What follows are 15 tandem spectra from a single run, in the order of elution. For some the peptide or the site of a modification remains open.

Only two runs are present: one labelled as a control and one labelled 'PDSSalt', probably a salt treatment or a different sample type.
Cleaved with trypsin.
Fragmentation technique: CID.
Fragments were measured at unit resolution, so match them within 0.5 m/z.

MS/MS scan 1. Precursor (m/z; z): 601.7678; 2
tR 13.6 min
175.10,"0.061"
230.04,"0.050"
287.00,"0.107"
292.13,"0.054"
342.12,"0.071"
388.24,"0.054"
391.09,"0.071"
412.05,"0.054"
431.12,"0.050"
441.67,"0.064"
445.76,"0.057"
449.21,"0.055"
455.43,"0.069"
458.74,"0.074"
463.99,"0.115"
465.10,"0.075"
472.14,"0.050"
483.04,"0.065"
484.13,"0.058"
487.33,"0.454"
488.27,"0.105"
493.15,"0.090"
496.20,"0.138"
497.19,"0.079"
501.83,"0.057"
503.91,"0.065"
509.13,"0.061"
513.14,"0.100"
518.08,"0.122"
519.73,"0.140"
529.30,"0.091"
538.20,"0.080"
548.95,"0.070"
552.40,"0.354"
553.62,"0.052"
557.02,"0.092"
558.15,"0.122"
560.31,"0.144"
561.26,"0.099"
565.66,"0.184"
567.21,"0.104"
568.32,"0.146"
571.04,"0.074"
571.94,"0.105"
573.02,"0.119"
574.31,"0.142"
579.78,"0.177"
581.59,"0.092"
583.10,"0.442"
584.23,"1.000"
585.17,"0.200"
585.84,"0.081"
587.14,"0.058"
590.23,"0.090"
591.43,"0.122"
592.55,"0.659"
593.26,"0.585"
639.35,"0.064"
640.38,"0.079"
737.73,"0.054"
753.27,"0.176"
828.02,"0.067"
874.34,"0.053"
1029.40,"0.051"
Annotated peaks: 175.10 y1, 230.04 b2, 287.00 b3, 458.74 y8^2, 487.33 y9^2, 568.32 y5, 592.55 precursor-H2O^2, 639.35 y6, 753.27 y7, 874.34 b9-NH3
Match: NDGYNAANAHR
Conf.: probable

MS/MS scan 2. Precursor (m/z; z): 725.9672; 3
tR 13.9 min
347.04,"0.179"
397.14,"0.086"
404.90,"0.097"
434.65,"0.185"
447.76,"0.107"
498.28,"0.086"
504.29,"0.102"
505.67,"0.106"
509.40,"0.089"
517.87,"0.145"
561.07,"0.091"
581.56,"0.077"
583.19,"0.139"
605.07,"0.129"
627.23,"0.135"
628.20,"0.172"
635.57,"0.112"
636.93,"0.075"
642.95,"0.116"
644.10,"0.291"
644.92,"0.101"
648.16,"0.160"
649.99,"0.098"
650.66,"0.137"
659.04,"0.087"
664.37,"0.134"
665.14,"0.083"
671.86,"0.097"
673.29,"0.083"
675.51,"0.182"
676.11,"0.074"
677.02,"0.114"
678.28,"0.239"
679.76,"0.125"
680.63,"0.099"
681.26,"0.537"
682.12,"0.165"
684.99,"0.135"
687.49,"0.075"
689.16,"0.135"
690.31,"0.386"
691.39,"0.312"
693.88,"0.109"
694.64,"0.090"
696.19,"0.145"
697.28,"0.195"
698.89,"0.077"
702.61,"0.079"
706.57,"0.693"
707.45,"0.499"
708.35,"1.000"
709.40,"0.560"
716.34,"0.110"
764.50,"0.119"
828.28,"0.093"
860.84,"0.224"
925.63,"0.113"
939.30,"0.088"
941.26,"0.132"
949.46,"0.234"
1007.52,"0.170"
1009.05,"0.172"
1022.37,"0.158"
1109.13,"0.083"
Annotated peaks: nothing assigned
Match: no peptide assigned

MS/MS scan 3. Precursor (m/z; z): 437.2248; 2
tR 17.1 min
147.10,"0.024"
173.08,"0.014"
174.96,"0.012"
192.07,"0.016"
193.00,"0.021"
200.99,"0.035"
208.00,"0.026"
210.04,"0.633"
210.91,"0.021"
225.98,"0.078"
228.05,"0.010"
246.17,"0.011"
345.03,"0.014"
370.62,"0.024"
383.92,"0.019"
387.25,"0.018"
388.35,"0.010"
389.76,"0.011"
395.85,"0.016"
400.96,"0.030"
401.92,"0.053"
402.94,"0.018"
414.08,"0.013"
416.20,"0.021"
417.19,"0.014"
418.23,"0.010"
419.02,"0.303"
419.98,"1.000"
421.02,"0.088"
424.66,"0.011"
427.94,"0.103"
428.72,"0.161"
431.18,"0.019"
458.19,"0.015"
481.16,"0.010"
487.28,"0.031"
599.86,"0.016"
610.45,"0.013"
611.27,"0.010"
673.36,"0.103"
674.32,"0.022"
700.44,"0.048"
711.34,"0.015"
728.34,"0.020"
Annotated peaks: 200.99 b2, 401.92 y8^2, 416.20 y4, 427.94 precursor-H2O^2, 487.28 y5, 673.36 y7, 674.32 y7+i
Match: AEGEAAGLR
Conf.: favoured

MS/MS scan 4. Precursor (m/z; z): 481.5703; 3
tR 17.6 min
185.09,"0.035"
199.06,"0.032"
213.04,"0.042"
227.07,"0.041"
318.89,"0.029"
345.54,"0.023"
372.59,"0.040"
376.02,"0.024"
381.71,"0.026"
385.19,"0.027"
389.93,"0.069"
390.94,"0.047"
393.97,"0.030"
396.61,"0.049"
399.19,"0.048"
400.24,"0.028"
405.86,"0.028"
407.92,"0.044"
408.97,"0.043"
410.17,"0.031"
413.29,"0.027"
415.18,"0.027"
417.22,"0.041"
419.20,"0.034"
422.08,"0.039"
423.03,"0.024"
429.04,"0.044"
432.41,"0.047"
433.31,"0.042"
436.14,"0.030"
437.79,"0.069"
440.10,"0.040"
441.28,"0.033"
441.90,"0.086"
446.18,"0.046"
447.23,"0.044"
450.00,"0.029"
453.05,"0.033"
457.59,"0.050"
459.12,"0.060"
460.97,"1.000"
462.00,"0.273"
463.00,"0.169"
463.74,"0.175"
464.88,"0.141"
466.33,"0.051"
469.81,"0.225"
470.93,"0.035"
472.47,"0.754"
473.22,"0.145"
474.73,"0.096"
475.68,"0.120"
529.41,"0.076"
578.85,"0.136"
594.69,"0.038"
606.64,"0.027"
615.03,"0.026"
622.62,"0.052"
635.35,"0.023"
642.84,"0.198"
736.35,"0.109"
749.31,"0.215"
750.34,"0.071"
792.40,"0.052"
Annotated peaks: nothing assigned
Match: none found

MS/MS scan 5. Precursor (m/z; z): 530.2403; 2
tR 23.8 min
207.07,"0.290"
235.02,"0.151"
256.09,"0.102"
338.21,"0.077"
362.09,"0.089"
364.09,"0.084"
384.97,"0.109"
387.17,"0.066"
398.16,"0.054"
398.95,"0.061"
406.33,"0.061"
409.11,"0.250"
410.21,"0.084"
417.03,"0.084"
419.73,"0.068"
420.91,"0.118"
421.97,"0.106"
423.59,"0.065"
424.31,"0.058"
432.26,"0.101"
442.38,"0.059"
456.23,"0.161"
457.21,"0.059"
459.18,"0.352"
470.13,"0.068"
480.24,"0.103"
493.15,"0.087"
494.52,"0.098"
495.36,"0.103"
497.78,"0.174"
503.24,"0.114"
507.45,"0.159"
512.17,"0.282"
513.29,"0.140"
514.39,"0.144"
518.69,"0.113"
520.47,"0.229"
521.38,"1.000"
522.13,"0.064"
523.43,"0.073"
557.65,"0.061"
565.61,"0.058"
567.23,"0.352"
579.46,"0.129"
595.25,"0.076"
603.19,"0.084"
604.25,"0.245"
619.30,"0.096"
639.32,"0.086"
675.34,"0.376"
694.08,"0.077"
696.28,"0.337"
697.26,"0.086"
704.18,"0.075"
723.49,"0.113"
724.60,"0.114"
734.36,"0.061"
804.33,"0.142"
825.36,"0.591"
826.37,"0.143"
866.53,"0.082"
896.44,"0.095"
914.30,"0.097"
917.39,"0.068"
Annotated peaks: 207.07 a2, 235.02 b2, 338.21 y2, 364.09 b3, 409.11 y3, 410.21 y3+i, 480.24 y4, 493.15 b4, 521.38 precursor-H2O^2, 567.23 y5, 696.28 y6, 697.26 y6+i, 704.18 b7-H2O, 825.36 y7, 826.37 y7+i, 896.44 y8
Match: YAEESAAYR
Conf.: secure

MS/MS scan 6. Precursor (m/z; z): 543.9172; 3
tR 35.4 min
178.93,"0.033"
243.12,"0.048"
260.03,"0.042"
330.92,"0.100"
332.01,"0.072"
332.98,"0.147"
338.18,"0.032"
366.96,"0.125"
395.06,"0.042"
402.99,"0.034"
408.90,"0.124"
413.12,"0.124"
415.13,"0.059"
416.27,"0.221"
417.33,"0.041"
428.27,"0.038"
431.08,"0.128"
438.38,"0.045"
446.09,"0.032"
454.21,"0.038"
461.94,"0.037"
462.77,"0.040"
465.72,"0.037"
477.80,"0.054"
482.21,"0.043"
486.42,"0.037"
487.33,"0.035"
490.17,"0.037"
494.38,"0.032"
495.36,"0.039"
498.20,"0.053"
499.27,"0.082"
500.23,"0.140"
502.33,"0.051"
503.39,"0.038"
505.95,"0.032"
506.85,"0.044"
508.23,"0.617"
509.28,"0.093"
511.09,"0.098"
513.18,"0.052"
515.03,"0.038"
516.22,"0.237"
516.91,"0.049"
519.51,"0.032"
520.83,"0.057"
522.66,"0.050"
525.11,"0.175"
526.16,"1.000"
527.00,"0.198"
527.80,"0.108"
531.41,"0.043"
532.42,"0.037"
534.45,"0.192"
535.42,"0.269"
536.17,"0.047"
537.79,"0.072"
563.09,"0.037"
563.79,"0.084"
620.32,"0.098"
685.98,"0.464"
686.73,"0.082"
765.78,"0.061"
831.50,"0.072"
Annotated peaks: nothing assigned
Match: unassigned

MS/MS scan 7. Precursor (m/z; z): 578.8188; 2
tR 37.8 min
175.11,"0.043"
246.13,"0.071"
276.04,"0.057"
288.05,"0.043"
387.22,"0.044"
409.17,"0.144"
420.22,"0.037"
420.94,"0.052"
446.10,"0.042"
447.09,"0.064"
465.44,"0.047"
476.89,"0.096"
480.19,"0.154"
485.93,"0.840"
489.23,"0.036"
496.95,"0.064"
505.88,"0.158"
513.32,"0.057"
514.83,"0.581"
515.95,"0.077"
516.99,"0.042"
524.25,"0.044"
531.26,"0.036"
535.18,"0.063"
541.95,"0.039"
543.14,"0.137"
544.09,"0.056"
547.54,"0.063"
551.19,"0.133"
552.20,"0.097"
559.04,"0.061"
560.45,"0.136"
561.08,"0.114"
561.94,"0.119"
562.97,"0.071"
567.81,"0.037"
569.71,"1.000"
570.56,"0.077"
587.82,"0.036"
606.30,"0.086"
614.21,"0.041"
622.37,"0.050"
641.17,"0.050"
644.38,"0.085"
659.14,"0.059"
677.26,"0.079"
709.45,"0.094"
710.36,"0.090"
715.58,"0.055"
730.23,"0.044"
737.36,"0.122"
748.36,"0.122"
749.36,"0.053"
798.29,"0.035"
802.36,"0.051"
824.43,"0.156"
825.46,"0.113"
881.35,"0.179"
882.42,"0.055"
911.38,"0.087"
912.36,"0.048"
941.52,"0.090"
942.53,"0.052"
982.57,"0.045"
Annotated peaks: 175.11 y1, 288.05 y2, 387.22 y3, 485.93 y4 or y10^2, 543.14 y5, 544.09 y5+i, 569.71 precursor-H2O^2, 614.21 b7, 644.38 y6, 802.36 y8
Match: ADPASATGVVIR
Conf.: favoured

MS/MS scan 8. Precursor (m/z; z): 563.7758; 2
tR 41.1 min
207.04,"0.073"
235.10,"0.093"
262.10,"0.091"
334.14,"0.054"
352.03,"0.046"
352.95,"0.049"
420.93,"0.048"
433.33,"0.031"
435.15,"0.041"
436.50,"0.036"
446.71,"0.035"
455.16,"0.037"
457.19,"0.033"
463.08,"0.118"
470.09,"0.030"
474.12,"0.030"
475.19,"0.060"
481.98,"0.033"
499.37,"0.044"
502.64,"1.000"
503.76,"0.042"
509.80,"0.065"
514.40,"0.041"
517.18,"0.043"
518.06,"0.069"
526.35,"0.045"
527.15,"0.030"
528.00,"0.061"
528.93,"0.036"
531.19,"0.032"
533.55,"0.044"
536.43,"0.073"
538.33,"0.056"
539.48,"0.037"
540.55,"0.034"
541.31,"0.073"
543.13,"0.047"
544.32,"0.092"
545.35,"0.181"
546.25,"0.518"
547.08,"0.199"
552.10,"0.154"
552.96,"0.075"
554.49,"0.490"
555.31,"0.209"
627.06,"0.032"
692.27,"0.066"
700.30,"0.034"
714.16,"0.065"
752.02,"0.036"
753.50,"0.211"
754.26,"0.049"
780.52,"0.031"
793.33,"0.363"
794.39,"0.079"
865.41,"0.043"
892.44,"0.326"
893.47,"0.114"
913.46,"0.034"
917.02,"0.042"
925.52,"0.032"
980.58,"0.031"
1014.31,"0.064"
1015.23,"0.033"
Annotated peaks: 207.04 a2, 235.10 b2, 262.10 y2, 334.14 b3, 435.15 b4, 446.71 y8^2, 546.25 b5-H2O or y5-NH3, 554.49 precursor-H2O^2, 692.27 y6, 793.33 y7, 794.39 y7+i, 865.41 b8, 892.44 y8, 893.47 y8+i
Match: AYVTEGMLDK
Conf.: probable

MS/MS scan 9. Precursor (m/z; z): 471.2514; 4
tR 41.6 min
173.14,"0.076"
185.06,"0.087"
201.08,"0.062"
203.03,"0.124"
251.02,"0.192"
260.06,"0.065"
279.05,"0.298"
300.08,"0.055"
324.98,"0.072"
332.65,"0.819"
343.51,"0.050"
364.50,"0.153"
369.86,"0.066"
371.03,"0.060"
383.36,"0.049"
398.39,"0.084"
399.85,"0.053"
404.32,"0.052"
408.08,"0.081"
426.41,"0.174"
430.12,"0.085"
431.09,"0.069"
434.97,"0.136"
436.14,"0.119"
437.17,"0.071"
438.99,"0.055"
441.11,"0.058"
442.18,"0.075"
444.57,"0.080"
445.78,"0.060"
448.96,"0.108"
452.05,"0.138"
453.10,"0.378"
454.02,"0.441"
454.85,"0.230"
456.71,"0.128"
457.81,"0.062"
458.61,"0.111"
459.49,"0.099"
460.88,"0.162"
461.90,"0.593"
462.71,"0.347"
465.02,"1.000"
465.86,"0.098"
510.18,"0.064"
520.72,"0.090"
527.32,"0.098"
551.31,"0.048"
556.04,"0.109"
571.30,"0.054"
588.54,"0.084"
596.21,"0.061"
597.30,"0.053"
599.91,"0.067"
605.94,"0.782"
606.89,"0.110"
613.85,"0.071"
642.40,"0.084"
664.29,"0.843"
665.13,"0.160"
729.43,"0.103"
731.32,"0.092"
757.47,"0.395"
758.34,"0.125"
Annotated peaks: nothing assigned
Match: none found

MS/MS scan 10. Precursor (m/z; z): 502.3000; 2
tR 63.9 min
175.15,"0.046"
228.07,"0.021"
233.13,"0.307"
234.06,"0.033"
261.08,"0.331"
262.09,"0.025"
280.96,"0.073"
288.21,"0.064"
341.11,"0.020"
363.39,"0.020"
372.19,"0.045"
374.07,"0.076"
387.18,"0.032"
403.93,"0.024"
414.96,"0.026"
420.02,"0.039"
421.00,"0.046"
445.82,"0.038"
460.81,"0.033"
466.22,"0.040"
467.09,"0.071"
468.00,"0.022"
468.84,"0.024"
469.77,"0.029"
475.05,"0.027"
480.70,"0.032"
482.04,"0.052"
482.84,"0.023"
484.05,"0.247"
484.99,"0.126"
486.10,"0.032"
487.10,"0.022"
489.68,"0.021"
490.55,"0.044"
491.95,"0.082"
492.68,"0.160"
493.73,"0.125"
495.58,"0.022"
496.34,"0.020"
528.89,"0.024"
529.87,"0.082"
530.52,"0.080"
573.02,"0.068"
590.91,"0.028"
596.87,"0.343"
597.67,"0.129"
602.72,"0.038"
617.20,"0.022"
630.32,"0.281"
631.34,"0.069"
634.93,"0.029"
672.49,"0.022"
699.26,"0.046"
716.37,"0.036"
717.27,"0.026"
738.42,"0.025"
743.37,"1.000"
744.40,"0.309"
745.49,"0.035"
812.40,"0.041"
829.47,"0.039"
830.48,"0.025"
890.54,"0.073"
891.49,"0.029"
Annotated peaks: 175.15 y1, 233.13 a2, 261.08 b2, 288.21 y2, 387.18 y3, 617.20 b5, 630.32 y5, 631.34 y5+i, 699.26 b6-NH3, 716.37 b6, 743.37 y6, 744.40 y6+i, 812.40 b7-NH3, 829.47 b7, 830.48 b7+i, 890.54 y7, 891.49 y7+i
Match: IFLENVIR
Conf.: favoured

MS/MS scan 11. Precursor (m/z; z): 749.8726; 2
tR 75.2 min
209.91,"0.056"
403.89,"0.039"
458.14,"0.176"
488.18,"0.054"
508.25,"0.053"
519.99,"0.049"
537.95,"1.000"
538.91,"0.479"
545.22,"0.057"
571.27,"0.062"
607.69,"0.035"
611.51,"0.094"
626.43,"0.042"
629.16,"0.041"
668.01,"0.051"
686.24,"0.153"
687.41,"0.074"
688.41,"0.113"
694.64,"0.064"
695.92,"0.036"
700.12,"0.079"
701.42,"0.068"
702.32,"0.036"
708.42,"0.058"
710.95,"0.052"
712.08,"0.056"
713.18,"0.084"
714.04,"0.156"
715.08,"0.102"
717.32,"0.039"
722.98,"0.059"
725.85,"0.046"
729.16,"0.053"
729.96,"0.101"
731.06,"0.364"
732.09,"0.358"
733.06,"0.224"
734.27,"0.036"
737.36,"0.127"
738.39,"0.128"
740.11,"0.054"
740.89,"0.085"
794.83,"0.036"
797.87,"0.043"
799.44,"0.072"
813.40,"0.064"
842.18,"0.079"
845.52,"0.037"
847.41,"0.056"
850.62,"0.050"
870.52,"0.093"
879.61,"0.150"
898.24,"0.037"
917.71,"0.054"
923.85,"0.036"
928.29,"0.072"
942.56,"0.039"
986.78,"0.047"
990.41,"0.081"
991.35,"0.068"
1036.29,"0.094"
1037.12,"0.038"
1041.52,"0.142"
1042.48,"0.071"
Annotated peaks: 458.14 y4, 488.18 a5, 571.27 y5, 629.16 b6, 686.24 y6, 687.41 y6+i, 740.89 precursor-H2O^2, 799.44 y7, 813.40 b8, 870.52 y8, 928.29 b9, 1041.52 b10, 1042.48 b10+i
Match: DGLDDLALDIPDAR
Conf.: favoured

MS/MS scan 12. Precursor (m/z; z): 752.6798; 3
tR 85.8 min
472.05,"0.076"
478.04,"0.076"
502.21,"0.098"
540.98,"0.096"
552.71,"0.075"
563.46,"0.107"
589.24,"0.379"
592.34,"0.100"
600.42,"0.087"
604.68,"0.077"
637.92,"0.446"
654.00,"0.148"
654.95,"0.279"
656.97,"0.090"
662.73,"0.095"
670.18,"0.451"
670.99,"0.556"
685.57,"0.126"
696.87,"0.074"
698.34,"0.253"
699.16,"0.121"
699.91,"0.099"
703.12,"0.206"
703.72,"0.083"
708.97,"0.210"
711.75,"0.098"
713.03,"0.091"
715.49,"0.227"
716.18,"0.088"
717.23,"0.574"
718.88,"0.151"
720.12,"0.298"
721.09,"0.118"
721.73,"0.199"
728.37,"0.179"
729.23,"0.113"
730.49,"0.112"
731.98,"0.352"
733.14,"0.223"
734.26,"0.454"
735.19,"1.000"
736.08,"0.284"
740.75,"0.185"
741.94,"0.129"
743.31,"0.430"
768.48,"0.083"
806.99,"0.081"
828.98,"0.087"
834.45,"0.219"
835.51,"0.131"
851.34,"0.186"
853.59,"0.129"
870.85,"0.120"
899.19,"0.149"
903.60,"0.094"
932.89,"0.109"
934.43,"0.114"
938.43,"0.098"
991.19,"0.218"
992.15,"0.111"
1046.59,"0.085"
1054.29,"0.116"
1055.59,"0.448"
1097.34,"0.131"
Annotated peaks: 589.24 y5, 604.68 y10-H2O^2, 637.92 b12^2, 670.18 y11^2, 720.12 y6, 721.09 y6+i, 851.34 y7, 934.43 b17^2, 991.19 b18^2, 1055.59 b19^2, 1097.34 y9
Match: KSGLIDDMGIEDMMMEALEK
Conf.: secure

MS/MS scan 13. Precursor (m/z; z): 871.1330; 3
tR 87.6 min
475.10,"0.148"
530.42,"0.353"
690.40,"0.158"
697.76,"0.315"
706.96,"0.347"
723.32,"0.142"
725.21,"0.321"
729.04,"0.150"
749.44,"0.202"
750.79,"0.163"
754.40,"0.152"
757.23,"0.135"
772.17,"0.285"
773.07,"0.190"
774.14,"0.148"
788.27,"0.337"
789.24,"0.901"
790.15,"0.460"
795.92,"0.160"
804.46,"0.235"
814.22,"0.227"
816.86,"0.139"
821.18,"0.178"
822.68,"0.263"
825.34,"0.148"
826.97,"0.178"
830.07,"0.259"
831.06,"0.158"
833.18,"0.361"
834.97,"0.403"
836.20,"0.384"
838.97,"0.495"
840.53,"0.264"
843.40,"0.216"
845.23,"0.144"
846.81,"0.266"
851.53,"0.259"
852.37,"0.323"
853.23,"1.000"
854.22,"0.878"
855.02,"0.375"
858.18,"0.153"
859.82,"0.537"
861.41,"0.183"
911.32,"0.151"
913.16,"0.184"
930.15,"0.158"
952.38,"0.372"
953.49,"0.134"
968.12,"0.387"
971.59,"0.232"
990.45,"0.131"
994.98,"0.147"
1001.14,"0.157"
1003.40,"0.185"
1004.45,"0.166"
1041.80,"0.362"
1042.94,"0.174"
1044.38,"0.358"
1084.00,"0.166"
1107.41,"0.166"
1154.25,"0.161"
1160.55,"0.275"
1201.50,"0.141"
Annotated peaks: 530.42 y4, 725.21 b18^2, 804.46 b20^2, 833.18 b21^2, 845.23 y17^2, 952.38 y20^2, 968.12 b24^2, 1041.80 b25^2
Match: VAVVGGGPAGASAAEALASAGAQAFLLER
Conf.: favoured

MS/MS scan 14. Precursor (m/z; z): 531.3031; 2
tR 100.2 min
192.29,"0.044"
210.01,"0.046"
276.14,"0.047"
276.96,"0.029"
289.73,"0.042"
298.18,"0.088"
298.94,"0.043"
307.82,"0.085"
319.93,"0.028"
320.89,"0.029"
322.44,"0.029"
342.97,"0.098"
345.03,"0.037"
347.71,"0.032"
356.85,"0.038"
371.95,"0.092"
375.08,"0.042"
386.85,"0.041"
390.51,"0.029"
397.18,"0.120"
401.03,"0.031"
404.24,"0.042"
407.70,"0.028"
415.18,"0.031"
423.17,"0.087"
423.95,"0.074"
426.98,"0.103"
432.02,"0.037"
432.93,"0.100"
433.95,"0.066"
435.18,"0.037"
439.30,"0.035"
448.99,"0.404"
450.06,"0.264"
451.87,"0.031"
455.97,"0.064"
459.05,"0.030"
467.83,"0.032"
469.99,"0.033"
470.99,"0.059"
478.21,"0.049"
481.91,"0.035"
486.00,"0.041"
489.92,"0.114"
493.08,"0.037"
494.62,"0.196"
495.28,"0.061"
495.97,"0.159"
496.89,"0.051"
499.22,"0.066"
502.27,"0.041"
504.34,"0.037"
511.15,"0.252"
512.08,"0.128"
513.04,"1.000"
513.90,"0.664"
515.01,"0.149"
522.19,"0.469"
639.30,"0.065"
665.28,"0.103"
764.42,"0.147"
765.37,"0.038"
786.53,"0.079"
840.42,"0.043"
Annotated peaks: 276.14 y2, 298.18 b3, 397.18 b4, 423.17 y3, 522.19 precursor-H2O^2, 639.30 b6, 665.28 y5, 764.42 y6, 765.37 y6+i, 786.53 b7
Match: [Acetyl]-AALVELFTR
Conf.: uncertain

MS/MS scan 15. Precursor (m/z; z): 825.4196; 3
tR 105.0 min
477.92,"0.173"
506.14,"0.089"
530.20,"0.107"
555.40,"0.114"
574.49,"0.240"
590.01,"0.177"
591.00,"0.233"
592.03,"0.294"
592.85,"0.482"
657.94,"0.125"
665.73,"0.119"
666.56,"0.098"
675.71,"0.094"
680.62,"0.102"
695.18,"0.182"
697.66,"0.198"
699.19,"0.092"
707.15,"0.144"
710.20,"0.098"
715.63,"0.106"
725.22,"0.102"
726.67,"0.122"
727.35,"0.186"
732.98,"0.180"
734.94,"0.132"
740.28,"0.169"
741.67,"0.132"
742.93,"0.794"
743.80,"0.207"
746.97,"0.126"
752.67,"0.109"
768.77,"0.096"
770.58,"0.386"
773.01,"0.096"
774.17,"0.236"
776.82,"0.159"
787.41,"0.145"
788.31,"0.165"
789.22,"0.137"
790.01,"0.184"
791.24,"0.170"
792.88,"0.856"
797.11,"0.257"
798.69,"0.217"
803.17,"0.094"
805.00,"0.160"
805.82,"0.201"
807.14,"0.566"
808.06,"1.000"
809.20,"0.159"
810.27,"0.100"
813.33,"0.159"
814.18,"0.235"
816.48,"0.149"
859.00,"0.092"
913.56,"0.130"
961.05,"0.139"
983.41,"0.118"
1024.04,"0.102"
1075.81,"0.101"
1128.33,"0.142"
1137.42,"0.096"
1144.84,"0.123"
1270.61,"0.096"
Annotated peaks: nothing assigned
Match: unidentified